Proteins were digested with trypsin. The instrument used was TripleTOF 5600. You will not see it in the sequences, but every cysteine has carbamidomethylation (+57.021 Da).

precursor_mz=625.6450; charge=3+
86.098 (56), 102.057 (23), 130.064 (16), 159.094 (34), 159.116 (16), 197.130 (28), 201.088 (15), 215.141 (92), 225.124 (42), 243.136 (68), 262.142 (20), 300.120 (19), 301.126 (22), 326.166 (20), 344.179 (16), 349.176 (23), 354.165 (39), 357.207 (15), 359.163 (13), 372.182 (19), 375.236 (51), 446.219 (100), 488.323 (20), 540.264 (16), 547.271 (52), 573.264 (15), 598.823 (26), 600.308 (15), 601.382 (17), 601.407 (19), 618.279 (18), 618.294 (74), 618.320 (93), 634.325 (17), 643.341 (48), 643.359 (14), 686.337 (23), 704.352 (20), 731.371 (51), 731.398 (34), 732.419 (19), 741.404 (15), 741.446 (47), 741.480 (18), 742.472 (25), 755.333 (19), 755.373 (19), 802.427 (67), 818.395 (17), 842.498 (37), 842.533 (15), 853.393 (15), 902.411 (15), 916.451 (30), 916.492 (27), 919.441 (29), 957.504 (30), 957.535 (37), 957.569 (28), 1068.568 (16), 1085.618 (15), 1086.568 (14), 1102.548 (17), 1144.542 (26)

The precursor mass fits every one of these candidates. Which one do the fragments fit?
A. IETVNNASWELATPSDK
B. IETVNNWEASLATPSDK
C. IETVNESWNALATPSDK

Candidate C. b and y ions that find a matching peak: 9 for A, 9 for B and 12 for C.

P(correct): 90%
Identified fragments:
| m/z | ion |
|---|---|
| 262.142 | y(2) |
| 349.176 | y(3) |
| 446.219 | y(4) |
| 547.271 | y(5) |
| 618.320 | y(6) |
| 731.398 | y(7) |
| 802.427 | y(8) |
| 1102.548 | y(10) |
| 243.136 | b(2) |
| 344.179 | b(3) |
| 686.337 | b(6) |
| 1144.542 | b(10) |
| 600.308 | y(6)-H2O |
| 225.124 | b(2)-H2O |
| 326.166 | b(3)-H2O |
| 540.264 | b(5)-NH3 |
| 215.141 | a(2) |
| 300.120 | int PSD |
| 86.098 | imm L/I |
| 159.094 | imm W |